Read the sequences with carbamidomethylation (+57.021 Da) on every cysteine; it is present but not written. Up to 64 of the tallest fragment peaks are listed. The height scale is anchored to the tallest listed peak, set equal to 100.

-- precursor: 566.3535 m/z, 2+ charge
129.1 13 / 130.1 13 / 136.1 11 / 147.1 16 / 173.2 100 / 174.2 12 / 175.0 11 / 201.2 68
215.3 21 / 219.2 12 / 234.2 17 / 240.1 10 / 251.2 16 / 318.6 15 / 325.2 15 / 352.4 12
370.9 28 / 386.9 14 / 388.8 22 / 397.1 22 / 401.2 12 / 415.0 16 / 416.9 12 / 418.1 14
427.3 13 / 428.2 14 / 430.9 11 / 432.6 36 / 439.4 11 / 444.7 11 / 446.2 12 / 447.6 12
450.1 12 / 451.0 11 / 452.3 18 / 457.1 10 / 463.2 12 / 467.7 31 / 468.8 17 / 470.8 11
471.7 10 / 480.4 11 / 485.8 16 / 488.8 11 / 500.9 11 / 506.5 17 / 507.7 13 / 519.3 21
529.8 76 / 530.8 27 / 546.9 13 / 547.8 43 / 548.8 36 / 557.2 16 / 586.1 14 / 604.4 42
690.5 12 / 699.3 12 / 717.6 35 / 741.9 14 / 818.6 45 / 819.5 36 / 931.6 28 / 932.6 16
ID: SLLTLGTVISK, probability 0.99
Modified residues: none
Elemental formula: C51H94N12O16
Monoisotopic mass: 1130.6911 Da
Intensity explained: 29%
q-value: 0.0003
Stretches of unproven order: S1-L2, G6-T7, V8-I9
Annotated peaks:
m/z 147.1: y1
m/z 173.2: a2
m/z 201.2: b2
m/z 234.2: y2
m/z 446.2: y4
m/z 604.4: y6
m/z 717.6: y7
m/z 818.6: y8
m/z 931.6: y9
m/z 932.6: y9 isotope

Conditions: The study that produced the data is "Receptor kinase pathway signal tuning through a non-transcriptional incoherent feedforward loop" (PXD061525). The biological material was derived from Arabidopsis thaliana. Anti-GFP immunoprecipitation of MAKR5-GFP, SDS-PAGE, in-gel trypsin digestion (5 lane slices for shotgun, or MAKR5 band for phospho analysis); nano-LC C18 on an Orbitrap Fusion, DDA top speed, HCD, ion-trap MS2. Protein cleavage by trypsin. Spectrometer: Orbitrap Fusion. Fragment masses are of low resolution, good to about 0.5 m/z.